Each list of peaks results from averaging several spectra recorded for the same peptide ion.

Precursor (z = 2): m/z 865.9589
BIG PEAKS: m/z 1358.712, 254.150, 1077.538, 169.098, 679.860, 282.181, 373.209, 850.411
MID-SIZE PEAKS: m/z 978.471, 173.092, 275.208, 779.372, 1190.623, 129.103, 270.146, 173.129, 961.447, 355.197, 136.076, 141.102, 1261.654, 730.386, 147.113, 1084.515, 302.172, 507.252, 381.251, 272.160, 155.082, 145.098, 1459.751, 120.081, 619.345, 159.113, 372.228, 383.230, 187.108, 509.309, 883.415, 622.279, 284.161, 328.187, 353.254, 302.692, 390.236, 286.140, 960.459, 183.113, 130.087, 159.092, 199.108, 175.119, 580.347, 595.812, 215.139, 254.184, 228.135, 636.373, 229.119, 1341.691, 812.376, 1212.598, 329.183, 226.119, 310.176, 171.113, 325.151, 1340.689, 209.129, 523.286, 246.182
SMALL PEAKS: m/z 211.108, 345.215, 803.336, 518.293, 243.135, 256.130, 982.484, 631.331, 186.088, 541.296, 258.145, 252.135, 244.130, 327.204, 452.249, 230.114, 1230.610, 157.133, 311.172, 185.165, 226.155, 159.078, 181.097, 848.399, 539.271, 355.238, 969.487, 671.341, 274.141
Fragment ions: 147.113 y1+, 275.208 y2+, 390.236 y3+, 518.293 y4+, 619.345 y5+, 779.372 y6+, 850.411 y7+, 978.471 y8+, 1077.538 y9+, 539.271 y9++, 1190.623 y10+, 595.812 y10++, 1261.654 y11+, 631.331 y11++, 1358.712 y12+, 679.860 y12++, 1459.751 y13+, 730.386 y13++, 173.092 b2+, 272.160 b3+, 373.209 b4+, 541.296 b6+, 1341.691 b13+, 129.103 y1-H2O+, 130.087 y1-NH3+, 372.228 y3-H2O+, 960.459 y8-H2O+, 961.447 y8-NH3+, 1340.689 y12-H2O+, 671.341 y12-NH3++, 155.082 b2-H2O+, 254.150 b3-H2O+, 355.197 b4-H2O+, 452.249 b5-H2O+, 523.286 b6-H2O+, 636.373 b7-H2O+, 145.098 a2+, 345.215 a4+, 141.102 internal PA-CO, 169.098 internal PA, 171.113 internal TP-CO, 181.097 internal TP-H2O, 199.108 internal TP, 228.135 internal VQ, 230.114 internal TQ, 244.130 internal DK, 252.135 internal TPA-H2O, 270.146 internal TPA, 282.181 internal PAI, 284.161 internal TVT-H2O, 302.172 internal TVT, 381.251 internal PAIV, 383.230 internal TPAI, 509.309 internal PAIVQ, 580.347 internal PAIVQA
Best match: ATVTPAIVQAC(+57.02)TQDKK
Certainty: firm, 99%
Theoretical neutral mass: 1729.9033 Da
Bonds covered: 14 of 15
Order not fixed by the main ion series: A1-T2

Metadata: The sample was sourced from Escherichia coli. Fragmentation used: HCD.